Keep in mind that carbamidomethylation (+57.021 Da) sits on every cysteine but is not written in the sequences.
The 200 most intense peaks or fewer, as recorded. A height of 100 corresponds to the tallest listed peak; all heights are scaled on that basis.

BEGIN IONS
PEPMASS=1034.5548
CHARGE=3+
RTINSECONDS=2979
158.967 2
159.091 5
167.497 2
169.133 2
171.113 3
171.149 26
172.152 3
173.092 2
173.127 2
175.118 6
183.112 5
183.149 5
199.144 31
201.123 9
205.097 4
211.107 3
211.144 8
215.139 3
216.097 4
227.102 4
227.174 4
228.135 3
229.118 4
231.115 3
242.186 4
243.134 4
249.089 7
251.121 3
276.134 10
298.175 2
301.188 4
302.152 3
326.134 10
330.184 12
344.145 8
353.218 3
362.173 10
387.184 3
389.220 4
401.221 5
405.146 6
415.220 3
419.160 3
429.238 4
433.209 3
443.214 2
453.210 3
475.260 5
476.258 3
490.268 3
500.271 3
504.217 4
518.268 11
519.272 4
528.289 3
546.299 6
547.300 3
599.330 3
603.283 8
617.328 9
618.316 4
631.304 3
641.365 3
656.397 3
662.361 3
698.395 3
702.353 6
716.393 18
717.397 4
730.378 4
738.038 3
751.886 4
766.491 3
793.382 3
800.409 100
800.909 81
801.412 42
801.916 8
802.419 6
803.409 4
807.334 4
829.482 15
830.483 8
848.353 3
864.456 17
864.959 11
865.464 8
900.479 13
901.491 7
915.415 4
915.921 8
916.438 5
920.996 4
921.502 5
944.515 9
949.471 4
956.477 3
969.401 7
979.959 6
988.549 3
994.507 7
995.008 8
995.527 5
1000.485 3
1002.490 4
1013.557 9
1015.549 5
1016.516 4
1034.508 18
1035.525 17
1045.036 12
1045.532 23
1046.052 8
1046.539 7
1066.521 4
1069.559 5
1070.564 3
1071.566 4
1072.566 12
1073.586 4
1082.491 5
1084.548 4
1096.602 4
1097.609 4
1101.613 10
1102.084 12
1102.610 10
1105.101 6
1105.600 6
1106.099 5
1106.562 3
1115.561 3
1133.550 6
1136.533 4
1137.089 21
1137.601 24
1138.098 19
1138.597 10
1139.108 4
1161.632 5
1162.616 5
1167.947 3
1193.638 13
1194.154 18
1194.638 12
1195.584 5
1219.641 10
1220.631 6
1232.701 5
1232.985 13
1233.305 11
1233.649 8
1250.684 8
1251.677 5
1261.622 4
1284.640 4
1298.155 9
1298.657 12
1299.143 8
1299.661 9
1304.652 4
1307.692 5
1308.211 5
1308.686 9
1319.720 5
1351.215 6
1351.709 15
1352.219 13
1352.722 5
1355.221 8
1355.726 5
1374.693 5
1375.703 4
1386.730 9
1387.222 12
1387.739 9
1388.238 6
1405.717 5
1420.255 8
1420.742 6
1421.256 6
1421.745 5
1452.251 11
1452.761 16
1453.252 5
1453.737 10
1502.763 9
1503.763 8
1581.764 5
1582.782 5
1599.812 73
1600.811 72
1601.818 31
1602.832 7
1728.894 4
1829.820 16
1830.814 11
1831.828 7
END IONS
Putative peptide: VVMASDLLALTM[Oxidation]LKPPGEFGADIVVGSAQR
Estimated probability: 0.99
Modified residues: oxidation on M12
Elemental formula: C137H229N35O42S2
Monoisotopic mass: 3100.6301 Da
Cleavages seen: 22 of 29
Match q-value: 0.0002
Measured neutral mass: 3100.643 Da
What each peak is: a2 171.149; a2+i 172.152; y1 175.118; b2 199.144; int. DL-CO 201.123; int. FG 205.097; int. LT 215.139; int. GSA 216.097; int. LL 227.174; int. DL 229.118; int. VM 231.115; int. LK 242.186; int. TM[Oxidation] 249.089; y5-NH3²⁺ 251.121; int. FGA 276.134; int. VMA 302.152; b3 330.184; int. LTM[Oxidation] 362.173; int. ASDL 387.184; int. M[Oxidation]LK 389.220; b4 401.221; int. MASD 405.146; int. ALTM[Oxidation] 433.209; int. LTM[Oxidation]L 475.260; int. TM[Oxidation]LK 490.268; y5 518.268; y5+i 519.272; y6-H2O 599.330; b6 603.283; y6 617.328; y7-H2O 698.395; y7 716.393; y7+i 717.397; y15²⁺ 751.886; y16²⁺ 800.409; y16²⁺+i 800.909; y16²⁺+2i 801.412; y16²⁺+3i 801.916; y8 829.482; y8+i 830.483; y17²⁺ 864.456; y17²⁺+i 864.959; y17²⁺+2i 865.464; b9 900.479; b9+i 901.491; y18²⁺ 920.996; y18²⁺+i 921.502; y9 944.515; y19²⁺ 994.507; y19²⁺+i 995.008; b10 1013.557; y10 1015.549; y20²⁺ 1045.036; y20²⁺+i 1045.532; y11 1072.566; b11-H2O 1096.602; b11-H2O+i 1097.609; b22²⁺ 1137.089; b22²⁺+i 1137.601; b22²⁺+2i 1138.098; b22²⁺+3i 1138.597; b23²⁺ 1193.638; y12 1219.641; y25²⁺ 1307.692; y26²⁺ 1351.215; y26²⁺+i 1351.709; y26²⁺+2i 1352.219; y26²⁺+3i 1352.722; y27²⁺ 1386.730; y27²⁺+i 1387.222; y14 1405.717; y28-CH4SO²⁺ 1420.255; y28²⁺ 1452.251; y28²⁺+i 1452.761; y28²⁺+2i 1453.252; y15 1502.763; y15+i 1503.763; y16 1599.812; y16+i 1600.811; y16+2i 1601.818; y16+3i 1602.832

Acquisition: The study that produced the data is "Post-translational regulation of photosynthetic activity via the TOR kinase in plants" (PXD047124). The sample analysed here came from Nicotiana benthamiana. Conditions of this sample: material: leaf; treatment: biotin labelling; time: 30 min; extract: streptavidin enrichment of biotinylated proteins. Proteins were subjected to digestion with trypsin. The instrument in this experiment was Q Exactive; ions were fragmented by HCD.